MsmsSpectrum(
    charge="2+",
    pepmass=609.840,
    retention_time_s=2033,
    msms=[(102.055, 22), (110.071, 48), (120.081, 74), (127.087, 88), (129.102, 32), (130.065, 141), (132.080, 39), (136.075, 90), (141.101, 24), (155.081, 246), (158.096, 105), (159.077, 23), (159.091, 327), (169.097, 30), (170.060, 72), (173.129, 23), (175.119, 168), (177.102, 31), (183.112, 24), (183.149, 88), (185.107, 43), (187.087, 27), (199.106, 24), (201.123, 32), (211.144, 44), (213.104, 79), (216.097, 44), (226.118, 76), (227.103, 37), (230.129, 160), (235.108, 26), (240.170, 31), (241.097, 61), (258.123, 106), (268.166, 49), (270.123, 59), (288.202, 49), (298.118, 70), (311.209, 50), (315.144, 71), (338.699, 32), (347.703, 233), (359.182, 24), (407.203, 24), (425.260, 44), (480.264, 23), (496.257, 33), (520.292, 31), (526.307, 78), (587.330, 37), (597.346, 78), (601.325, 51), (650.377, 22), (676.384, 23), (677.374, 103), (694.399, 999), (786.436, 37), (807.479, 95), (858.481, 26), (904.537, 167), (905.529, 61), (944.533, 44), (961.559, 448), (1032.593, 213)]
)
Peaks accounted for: 175.119 [y1], 288.202 [y2], 425.260 [y3], 526.307 [y4], 597.346 [y5], 694.399 [y6], 347.703 [y6²⁺], 807.479 [y7], 904.537 [y8], 961.559 [y9], 1032.593 [y10], 258.123 [b2], 315.144 [b3], 676.384 [y6-H2O], 677.374 [y6-NH3], 338.699 [y6-H2O²⁺], 944.533 [y9-NH3], 230.129 [a2], 601.325 [precursor-NH3²⁺], 127.087 [int GP-CO], 141.101 [int PA-CO], 155.081 [int GP], 169.097 [int PA], 183.149 [int PL-CO], 211.144 [int PL], 226.118 [int AGP], 268.166 [int GPL], 407.203 [int PATH], 110.071 [H immonium], 159.091 [W immonium]
ID: WAGPLPATHLR, firm
Mods: none; Intensity explained: 73%; Measured neutral mass: 1217.665 Da; Stretches of unproven order: none

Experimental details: Sample conditions: run type: standard. Fragmentation | HCD. No biological sample was used; the peptides were synthesised.